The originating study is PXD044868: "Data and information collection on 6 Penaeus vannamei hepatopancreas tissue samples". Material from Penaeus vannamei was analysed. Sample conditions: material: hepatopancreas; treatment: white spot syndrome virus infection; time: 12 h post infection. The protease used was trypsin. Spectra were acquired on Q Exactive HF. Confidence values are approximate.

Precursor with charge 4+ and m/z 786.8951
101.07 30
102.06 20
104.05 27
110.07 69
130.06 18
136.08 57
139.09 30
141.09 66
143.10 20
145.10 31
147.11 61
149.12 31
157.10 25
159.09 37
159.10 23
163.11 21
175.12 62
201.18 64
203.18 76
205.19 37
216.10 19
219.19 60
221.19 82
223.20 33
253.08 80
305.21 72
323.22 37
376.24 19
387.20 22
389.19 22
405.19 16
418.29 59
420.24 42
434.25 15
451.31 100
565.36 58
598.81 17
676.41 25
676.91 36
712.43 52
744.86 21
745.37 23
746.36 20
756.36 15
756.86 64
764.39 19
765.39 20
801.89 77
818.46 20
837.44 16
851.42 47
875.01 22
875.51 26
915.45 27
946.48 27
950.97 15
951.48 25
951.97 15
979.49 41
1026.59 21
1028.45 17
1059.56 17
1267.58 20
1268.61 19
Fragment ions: 451.31 is y1 +K[+304.2054], 565.36 is y2 +N, 712.43 is y3 +F, 420.24 is b1 +[+304.2054]-D, 746.36 is b3 +YY, 946.48 is b5 +VT, 1059.56 is b6 +I, 598.81 is b7++ +H, 744.86 is b9++ +YE, 801.89 is b10++ +N, 851.42 is b11++ +V, 915.45 is b12++ +Q, 950.97 is b13++ +A, 979.49 is b14++ +G, 101.07 is Q immonium, 102.06 is E immonium, 104.05 is M immonium, 110.07 is H immonium, 136.08 is Y immonium, 745.37 is b9++ isotope
Peptide call: [+304.2054]-DYYVTIHYENVQAGMESQFNK[+304.2054]
Est. probability: 99%
Elemental formula: C127[13C]14H210N34[15N]2O43S | Monoisotopic mass: 3143.5484 Da | Error: +0.9 ppm | Bond coverage: 14 of 20 | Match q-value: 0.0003 | Source protein: Metalloendopeptidase (C7M84_020533, A0A3R7P5D9) | Location: 166-186 | Protein's organism: Penaeus vannamei | Measured neutral mass: 3143.551 Da | Residues whose order the peaks leave open: V4-T5, Y8-E9, M15-Q18